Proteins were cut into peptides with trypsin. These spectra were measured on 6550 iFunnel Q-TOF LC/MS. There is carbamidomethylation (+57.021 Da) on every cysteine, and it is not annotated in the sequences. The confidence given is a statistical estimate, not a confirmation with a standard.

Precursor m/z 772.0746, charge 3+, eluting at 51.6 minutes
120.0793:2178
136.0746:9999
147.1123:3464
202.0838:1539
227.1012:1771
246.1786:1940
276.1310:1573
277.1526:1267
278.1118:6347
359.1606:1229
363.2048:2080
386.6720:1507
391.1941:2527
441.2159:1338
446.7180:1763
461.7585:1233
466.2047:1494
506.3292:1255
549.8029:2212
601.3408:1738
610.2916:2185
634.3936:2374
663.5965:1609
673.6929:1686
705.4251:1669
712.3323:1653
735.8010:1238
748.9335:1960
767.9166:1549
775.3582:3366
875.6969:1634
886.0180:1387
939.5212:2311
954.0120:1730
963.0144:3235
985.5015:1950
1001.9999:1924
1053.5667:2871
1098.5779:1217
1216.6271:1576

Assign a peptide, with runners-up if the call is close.
1) YNLPESAPLIYNSFAQFLVK (confidence 99%)

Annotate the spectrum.
120.0793 is F immonium, 136.0746 is Y immonium, 147.1123 is y1, 227.1012 is internal PE, 246.1786 is y2, 276.1310 is internal QF, 277.1526 is internal IY, 278.1118 is b2, 363.2048 is a3, 391.1941 is b3, 461.7585 is y8-NH3²⁺, 506.3292 is y4, 634.3936 is y5, 705.4251 is y6, 775.3582 is b7, 939.5212 is y8, 985.5015 is b9, 1053.5667 is y9, 1098.5779 is b10, 1216.6271 is y10

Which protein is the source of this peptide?
5'-nucleotidase domain-containing protein 1 (NT5DC1, Q5TFE4), residues 24 to 43.